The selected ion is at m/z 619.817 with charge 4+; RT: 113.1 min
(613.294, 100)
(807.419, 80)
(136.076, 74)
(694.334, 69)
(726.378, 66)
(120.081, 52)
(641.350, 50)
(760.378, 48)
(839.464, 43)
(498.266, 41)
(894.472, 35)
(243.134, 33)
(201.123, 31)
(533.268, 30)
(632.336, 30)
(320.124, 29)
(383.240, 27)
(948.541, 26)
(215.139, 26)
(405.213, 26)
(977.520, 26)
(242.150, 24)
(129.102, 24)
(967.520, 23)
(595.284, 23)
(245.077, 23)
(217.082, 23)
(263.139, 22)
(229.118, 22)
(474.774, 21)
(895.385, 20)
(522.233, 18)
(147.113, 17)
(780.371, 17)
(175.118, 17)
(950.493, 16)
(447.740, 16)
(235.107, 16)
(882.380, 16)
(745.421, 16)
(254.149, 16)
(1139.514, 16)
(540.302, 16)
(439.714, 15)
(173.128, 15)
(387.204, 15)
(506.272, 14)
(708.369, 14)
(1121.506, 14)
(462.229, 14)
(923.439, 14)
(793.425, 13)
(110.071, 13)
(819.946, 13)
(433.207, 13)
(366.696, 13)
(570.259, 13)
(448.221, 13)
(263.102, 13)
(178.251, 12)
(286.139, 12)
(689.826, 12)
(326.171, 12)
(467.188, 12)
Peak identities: 147.113 [y1] | 383.240 [y3] | 498.266 [y4] | 613.294 [y5] | 726.378 [y6] | 839.464 [y7] | 967.520 [y8] | 760.378 [b6] | 923.439 [b7] | 462.229 [b7++] | 1139.514 [b9] | 570.259 [b9++] | 129.102 [y1-H2O] | 595.284 [y5-H2O] | 708.369 [y6-H2O] | 950.493 [y8-NH3] | 1121.506 [b9-H2O] | 689.826 [b12-H2O++] | 467.188 [int. N[Deamidated]DHV] | 110.071 [immonium H] | 120.081 [immonium F] | 136.076 [immonium Y]
Putative peptide: LFHTNFYDTVGTIQLIN[Deamidated]DHVK
Reliability: 99%
Alternative assignments: none
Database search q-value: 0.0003 | Protein match: Kallistatin (SERPINA4, P29622) | Location: 167-187 | Neutral mass: 2475.239 Da

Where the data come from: The sample is from Homo sapiens. Spatial proteomics of human lumbar intervertebral discs from a young and an aged cadaver, sampling 11 locations (outer and inner annulus fibrosus, nucleus pulposus and transition zone) across three disc levels to build a reference proteome and describe age-related changes. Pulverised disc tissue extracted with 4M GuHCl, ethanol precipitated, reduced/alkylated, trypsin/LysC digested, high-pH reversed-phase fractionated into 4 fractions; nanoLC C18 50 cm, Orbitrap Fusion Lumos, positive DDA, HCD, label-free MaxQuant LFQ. Sample details: material: intervertebral disc; extract: 4M guanidine hydrochloride extract, tryptic peptides; fraction: high pH reversed-phase fraction 2. Digested with trypsin. Fragmentation by HCD; spectra measured on Orbitrap Fusion Lumos.